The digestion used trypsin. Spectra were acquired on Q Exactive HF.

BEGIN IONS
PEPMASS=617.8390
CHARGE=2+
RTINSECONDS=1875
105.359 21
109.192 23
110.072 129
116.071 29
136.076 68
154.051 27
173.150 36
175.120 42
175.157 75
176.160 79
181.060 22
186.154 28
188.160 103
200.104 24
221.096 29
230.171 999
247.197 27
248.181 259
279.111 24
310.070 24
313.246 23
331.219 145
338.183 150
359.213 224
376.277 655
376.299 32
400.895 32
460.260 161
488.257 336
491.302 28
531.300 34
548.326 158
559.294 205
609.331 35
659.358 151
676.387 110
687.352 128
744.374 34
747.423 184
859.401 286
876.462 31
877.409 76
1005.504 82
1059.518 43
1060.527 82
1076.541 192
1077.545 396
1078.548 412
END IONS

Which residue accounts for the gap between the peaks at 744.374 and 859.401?
A gap of 115.027 fits aspartate (D), residue mass 115.027.

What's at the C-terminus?
It is lysine (K).

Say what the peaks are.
[(376.277, "y1"), (491.302, "y2"), (548.326, "y3"), (676.387, "y4"), (747.423, "y5"), (876.462, "y6"), (359.213, "b1"), (488.257, "b2"), (559.294, "b3"), (687.352, "b4"), (744.374, "b5"), (859.401, "b6"), (659.358, "y4-NH3"), (331.219, "a1"), (460.260, "a2"), (531.300, "a3"), (609.331, "parent-NH3++"), (200.104, "int(AQ)"), (230.171, "whole tag")]

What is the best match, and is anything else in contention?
{"(+229.16)-EEAQGDK(+229.16)": "very strong, 99%"}

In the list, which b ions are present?
b1, b2, b3, b4, b5 and b6.

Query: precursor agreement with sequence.
The mass error is +2.2 ppm, as the calculated m/z is 617.8376.

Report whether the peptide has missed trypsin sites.
Zero.

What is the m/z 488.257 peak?
mz=488.257; ion=b2; description=the first 2 residues (EE), charge 1+